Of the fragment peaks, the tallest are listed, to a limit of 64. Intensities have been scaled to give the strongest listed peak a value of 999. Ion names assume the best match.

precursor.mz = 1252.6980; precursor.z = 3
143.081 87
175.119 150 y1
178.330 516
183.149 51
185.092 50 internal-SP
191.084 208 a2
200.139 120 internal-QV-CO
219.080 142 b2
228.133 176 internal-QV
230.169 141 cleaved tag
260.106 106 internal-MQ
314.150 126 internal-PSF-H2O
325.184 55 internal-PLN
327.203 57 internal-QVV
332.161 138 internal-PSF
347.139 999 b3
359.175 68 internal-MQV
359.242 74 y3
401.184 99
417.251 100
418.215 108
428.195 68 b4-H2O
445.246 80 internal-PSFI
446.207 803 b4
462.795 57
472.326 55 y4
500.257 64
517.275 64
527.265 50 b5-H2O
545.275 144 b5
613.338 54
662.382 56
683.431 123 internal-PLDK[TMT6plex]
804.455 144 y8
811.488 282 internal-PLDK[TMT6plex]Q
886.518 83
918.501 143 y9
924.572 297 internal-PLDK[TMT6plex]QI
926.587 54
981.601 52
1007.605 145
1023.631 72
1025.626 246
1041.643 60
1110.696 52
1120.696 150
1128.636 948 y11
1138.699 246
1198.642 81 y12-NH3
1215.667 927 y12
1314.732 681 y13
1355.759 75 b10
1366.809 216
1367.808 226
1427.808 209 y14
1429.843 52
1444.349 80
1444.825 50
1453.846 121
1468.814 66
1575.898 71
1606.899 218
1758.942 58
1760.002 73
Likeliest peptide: SMQVVPLDK[TMT6plex]QITIIDSPSFIVSPLNSSSALALR
Confidence: 0.99
Elemental formula: C165[13C]4H284N41[15N]O51S | Precursor error: -0.6 ppm | Share of listed intensity explained: 68% | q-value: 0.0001 | Source protein: Guanine nucleotide-binding protein-like 3 (GNL3, Q9BVP2) | Protein positions: 291-323

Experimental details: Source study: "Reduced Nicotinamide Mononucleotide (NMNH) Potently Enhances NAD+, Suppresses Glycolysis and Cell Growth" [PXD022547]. Origin (species): Homo sapiens. Conditions of this sample: material: cultured cells. Proteins were proteolysed with trypsin. Instrument: Orbitrap Fusion Lumos; fragmentation: HCD.